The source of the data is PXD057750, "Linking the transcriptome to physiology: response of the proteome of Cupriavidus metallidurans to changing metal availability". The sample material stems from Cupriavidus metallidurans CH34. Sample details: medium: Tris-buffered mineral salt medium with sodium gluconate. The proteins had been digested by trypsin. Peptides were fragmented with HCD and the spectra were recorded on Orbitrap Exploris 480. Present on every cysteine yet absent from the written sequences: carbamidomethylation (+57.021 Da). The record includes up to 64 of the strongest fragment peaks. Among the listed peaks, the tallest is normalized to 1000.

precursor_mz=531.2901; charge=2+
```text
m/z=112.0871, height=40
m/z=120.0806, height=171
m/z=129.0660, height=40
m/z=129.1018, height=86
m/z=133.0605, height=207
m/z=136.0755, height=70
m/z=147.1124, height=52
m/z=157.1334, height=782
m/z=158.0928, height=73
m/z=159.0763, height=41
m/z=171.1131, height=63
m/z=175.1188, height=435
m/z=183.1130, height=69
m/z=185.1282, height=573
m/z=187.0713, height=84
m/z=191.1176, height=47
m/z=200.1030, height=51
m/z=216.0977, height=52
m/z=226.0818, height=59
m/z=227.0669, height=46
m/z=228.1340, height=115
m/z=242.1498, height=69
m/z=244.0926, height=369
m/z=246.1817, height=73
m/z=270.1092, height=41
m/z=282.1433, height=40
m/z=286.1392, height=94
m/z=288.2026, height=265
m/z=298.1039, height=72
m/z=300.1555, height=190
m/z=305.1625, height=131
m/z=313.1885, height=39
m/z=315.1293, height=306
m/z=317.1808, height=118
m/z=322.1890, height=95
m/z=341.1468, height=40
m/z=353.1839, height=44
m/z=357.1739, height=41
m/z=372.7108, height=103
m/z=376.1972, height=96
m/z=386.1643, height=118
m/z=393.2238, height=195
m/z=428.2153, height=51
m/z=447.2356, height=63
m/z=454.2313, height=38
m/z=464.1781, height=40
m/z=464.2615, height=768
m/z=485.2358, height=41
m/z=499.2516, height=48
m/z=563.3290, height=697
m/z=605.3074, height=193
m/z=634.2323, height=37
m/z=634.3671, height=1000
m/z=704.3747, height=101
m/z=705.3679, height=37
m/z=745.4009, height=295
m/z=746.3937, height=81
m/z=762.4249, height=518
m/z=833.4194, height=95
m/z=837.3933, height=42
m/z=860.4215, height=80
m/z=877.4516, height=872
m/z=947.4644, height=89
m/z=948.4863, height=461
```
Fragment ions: {"imm(R-NH3)": 112.0871, "imm(F)": 120.0806, "a2": 157.1334, "y1-NH3": 158.0928, "int. AD-CO": 159.0763, "int. AV": 171.1131, "y1": 175.1188, "b2": 185.1282, "int. AD": 187.0713, "int. QA": 200.1030, "int. DQ-CO": 216.0977, "int. AVA": 242.1498, "int. DQ": 244.0926, "b3-H2O": 282.1433, "b3": 300.1555, "y2-NH3": 305.1625, "int. AVAA": 313.1885, "int. ADQ": 315.1293, "y2": 322.1890, "y3-NH3": 376.1972, "int. ADQA": 386.1643, "y3": 393.2238, "b4": 428.2153, "y4-NH3": 447.2356, "y4": 464.2615, "b5": 499.2516, "y5": 563.3290, "y6": 634.3671, "y7-NH3": 745.4009, "y7": 762.4249, "y8-NH3": 860.4215, "y8": 877.4516, "y9": 948.4863}
Peptide: LADQAVAAFR (confidence 99%)
Elemental formula: C47H76N14O14; Monoisotopic mass: 1060.5665 Da; Backbone bonds with an ion: 9 of 9; Source protein: Periplasmic or secreted protein (Rmet_2793, Q1LJL0); Protein positions: 151-160; Order not shown by the fragments: none
Further peaks fit a co-eluting peptide: INEVAMDLR, charge 2, m/z 530.78; its peaks: b2 228.1340, y2 288.2026, b3 357.1739, y5 605.3074, y6 704.3747, y7 833.4194, y8 947.4644